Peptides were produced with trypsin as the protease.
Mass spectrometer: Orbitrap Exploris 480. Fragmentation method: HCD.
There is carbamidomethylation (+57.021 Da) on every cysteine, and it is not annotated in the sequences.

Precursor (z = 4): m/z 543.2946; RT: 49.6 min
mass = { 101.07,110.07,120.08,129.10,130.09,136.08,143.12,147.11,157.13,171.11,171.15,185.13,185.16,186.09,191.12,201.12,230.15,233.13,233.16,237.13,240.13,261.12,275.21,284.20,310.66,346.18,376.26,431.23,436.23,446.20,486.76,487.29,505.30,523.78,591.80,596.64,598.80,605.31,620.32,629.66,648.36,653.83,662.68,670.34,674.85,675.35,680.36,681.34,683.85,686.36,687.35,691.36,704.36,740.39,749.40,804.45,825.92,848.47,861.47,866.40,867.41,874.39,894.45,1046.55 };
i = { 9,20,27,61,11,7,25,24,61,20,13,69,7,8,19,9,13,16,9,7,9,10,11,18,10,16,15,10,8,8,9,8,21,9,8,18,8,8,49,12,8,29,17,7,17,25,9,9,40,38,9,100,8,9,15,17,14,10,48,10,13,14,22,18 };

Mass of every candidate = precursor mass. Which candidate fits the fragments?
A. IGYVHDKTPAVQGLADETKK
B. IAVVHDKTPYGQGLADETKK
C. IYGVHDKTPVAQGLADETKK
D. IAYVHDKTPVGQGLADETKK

B (IAVVHDKTPYGQGLADETKK).

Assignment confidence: high
Peak assignments: 101.07 (imm Q), 110.07 (imm H), 129.10 (y1-H2O), 130.09 (y1-NH3), 136.08 (imm Y), 143.12 (int(AV-CO)), 147.11 (y1), 157.13 (a2), 171.11 (int(AV)), 185.13 (b2), 186.09 (int(GQ)), 230.15 (int(KT)), 233.13 (int(PY-CO)), 237.13 (int(VH)), 261.12 (int(PY)), 275.21 (y2), 284.20 (b3), 310.66 (y5^2), 346.18 (y6^2), 376.26 (y3), 431.23 (y8^2), 436.23 (y12^3), 446.20 (int(PYGQ)), 486.76 (y9-NH3^2), 487.29 (y4-H2O), 505.30 (y4), 523.78 (y10^2), 596.64 (y16^3), 605.31 (y11^2), 620.32 (y5), 629.66 (y17^3), 653.83 (y12^2), 662.68 (y18^3), 674.85 (b13-H2O^2), 675.35 (b19^3), 683.85 (b13^2), 686.36 (y19^3), 691.36 (y6), 704.36 (y13^2), 740.39 (b14^2), 804.45 (y7), 825.92 (y15^2), 861.47 (y8), 894.45 (y16^2), 1046.55 (y10)